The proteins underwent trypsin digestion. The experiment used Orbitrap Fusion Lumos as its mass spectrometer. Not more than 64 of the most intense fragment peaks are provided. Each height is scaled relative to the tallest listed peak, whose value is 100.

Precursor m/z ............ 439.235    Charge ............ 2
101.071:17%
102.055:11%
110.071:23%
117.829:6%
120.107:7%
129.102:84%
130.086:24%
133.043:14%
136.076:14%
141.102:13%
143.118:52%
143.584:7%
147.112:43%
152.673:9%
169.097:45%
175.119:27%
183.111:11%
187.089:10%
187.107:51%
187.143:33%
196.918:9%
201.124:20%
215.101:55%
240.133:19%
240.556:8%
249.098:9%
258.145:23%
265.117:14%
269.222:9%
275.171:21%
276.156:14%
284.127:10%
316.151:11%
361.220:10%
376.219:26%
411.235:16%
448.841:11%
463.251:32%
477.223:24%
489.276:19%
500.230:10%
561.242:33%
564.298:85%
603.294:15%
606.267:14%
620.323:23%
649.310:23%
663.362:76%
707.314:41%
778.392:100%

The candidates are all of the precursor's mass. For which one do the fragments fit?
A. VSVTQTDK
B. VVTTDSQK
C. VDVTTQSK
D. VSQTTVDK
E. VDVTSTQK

VDVTSTQK, option E. Tally of matched b and y ions: 3 for A, 5 for B, 6 for C, 3 for D and 9 for E.

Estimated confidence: 0.99
Assigned peaks:
- y_1, 147.112
- y_2, 275.171
- y_3, 376.219
- y_4, 463.251
- y_5, 564.298
- y_6, 663.362
- y_7, 778.392
- b_2, 215.101
- b_6, 603.294
- y_1-18, 129.102
- y_1-17, 130.086
- y_2-17, 258.145
- a_2, 187.107
- internal-VT-18, 183.111
- internal-VT, 201.124
- internal-DVT, 316.151
- imm(Q), 101.071